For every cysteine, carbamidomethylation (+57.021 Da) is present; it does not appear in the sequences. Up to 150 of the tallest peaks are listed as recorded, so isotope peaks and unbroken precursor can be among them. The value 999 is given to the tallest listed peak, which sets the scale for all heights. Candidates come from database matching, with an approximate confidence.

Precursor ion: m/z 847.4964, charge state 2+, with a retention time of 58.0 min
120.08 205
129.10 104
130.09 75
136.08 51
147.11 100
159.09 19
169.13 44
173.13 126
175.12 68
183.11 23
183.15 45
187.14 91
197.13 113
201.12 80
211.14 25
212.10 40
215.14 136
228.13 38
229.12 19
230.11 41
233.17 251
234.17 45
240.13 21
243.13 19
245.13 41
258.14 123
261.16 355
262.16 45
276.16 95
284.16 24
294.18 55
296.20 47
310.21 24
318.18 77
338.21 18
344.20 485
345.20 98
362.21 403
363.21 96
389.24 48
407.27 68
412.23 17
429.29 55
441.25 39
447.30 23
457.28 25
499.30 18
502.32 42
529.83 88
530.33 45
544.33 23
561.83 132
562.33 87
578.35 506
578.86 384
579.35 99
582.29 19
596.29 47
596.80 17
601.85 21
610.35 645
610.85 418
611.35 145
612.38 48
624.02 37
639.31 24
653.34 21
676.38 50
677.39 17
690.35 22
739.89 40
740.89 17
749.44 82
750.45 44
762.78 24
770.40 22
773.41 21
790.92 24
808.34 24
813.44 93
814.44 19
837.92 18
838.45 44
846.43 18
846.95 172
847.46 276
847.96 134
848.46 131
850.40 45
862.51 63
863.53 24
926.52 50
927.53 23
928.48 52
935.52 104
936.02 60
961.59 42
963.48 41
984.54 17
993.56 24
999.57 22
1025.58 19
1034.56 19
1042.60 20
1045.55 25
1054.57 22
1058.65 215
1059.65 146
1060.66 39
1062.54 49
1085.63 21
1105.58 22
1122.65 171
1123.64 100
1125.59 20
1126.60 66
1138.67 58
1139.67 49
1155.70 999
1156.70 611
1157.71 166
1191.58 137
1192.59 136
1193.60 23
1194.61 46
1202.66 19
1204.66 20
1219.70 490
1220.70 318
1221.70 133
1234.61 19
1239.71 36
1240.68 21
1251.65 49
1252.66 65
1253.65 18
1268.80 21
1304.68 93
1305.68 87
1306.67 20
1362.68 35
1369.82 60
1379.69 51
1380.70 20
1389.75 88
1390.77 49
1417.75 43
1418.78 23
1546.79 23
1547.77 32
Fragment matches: Imm-F 120.08, y1+ 175.12, a2+ 233.17, a2+ iso1 234.17, b2+ 261.16, b2+ iso1 262.16, int(PPV) 294.18, int(PVL) 310.21, b3-H2O+ 344.20, b3-H2O+ iso1 345.20, b3+ 362.21, b3+ iso1 363.21, int(LPPV) 407.27, b4-H2O+ 457.28, y4-CH4SO+ 499.30, y9-CH4SO++ 529.83, y9-CH4SO++ iso1 530.33, int(PPVLH) 544.33, y9++ 561.83, y9++ iso1 562.33, y10-CH4SO++ 578.35, y10-CH4SO++ iso1 578.86, y10-CH4SO++ iso2 579.35, y10++ 610.35, y10++ iso1 610.85, y10++ iso2 611.35, y5-CH4SO+ 612.38, y5+ 676.38, y5+ iso1 677.39, y6-CH4SO+ 749.44, y6-CH4SO+ iso1 750.45, y6+ 813.44, y6+ iso1 814.44, y7+ 926.52, y7+ iso1 927.53, y8-CH4SO+ 961.59, y9-CH4SO+ 1058.65, y9-CH4SO+ iso1 1059.65, y9-CH4SO+ iso2 1060.66, y9+ 1122.65, y10-CH4SO+ 1155.70, y10-CH4SO+ iso1 1156.70, y10-CH4SO+ iso2 1157.71, y10-NH3+ 1202.66, y10+ 1219.70, y10+ iso1 1220.70, y10+ iso2 1221.70
Suggested sequence: FLTLPPVLHLQLM[+15.9949]R
Est. probability: 99%
Also possible: none in contention
Theoretical neutral mass: 1692.9749 Da
Precursor mass error: +2.0 ppm
Matched intensity: 62%
Bonds covered: 8 of 13
Source protein: Ubiquitin carboxyl-terminal hydrolase 7 (USP7, Q93009)
Residues: 395-408
Observed mass: 1692.978 Da
Residues the ladder does not order: F1-L2, P6-V7, L10-M13

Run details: The analysed material came from Homo sapiens. The sample: strain: HEK293T; material: cells; treatment: paclitaxel (mitotic arrest); time: mitosis; medium: DMEM with 10% fetal bovine serum; extract: anti-FLAG immunoprecipitation, in-gel digest. Digested with trypsin. Spectra were recorded on Q Exactive HF using HCD fragmentation.